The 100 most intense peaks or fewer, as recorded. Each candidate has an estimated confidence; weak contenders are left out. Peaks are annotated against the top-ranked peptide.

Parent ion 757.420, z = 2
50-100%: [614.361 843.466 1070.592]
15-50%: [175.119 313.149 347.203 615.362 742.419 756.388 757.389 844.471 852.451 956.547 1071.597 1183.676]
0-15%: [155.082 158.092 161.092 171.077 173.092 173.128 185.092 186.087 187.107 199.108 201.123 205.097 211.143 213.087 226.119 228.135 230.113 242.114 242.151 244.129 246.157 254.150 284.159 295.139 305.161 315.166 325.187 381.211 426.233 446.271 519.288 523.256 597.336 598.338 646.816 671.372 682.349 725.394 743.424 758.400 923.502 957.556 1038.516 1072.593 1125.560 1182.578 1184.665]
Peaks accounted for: 175.119 y1 +R | 246.157 y2 +A | 347.203 y3 +T | 446.271 y4 +V | 614.361 y6 +PA | 742.419 y7 +Q | 843.466 y8 +T | 956.547 y9 +L | 1070.592 y10 +N | 1183.676 y11 +L | 244.129 b3 +AAT | 671.372 b7 | 158.092 y1-NH3 | 597.336 y6-NH3 | 725.394 y7-NH3 | 226.119 b3-H2O | 313.149 b4-H2O | 426.233 b5-H2O | 155.082 internal AT-H2O | 173.092 internal AT | 173.128 internal SL-CO | 201.123 internal SL | 228.135 internal LN | 230.113 internal TQ | 315.166 internal SLN | 615.362 y6 13C | 743.424 y7 13C | 844.471 y8 13C | 957.556 y9 13C | 1071.597 y10 13C | 1072.593 y10 13C2
Proposed peptide: AATSLNLTQPAVTAR (confident)
Cleavages seen: 11 of 14; From protein: Transcriptional regulator, LysR family (SPO1110, Q5LUE4); Protein positions: 24-38; Order taken from the database: A1-T3, P10-A11

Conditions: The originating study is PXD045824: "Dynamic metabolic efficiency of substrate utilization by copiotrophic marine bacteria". The study's record names Alteromonas macleodii and Ruegeria pomeroyi DSS-3. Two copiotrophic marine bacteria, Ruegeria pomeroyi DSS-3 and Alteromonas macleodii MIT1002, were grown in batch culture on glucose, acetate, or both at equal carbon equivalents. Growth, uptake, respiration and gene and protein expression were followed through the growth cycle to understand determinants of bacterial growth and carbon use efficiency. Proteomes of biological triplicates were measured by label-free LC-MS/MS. Recorded for this sample: strain: DSS-3; material: cells; medium: acetate. Digestion of the proteins employed trypsin. The peptides were measured on Orbitrap Fusion.